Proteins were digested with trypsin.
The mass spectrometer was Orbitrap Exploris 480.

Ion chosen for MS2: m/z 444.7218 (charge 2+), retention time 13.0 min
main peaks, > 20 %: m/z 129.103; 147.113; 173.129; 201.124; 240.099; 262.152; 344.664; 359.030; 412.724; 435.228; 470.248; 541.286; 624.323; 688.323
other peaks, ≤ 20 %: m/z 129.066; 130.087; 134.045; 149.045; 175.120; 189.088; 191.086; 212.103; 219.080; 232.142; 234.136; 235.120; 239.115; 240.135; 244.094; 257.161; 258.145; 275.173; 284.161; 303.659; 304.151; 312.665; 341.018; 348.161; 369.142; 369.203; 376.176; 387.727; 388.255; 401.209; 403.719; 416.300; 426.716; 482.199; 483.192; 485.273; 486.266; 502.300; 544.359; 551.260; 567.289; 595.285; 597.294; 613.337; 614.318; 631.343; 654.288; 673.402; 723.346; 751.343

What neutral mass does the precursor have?
M = (m/z − 1.00728) × 2 = 887.429 Da.

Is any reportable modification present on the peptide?
Yes, as follows: oxidation on M3.

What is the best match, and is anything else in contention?
SLM[+15.9949]ATHGR (confident)

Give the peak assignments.
173.129 a2+, 624.323 y6-CH4SO+, 541.286 y5+, 688.323 y6+, 344.664 y6++, 470.248 y4+, 201.124 b2+, 412.724 precursor-CH4SO++, 312.665 y6-CH4SO++, 369.203 y3+, 175.120 y1+, 232.142 y2+, 401.209 y7++, 348.161 b3+, 284.161 b3-CH4SO+

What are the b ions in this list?
b2 and b3.

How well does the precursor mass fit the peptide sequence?
Computed m/z 444.7214, giving +0.8 ppm error.

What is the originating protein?
trypsin (cfi, A0A8C4H1E1), residues 209 to 216.

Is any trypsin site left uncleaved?
No missed sites.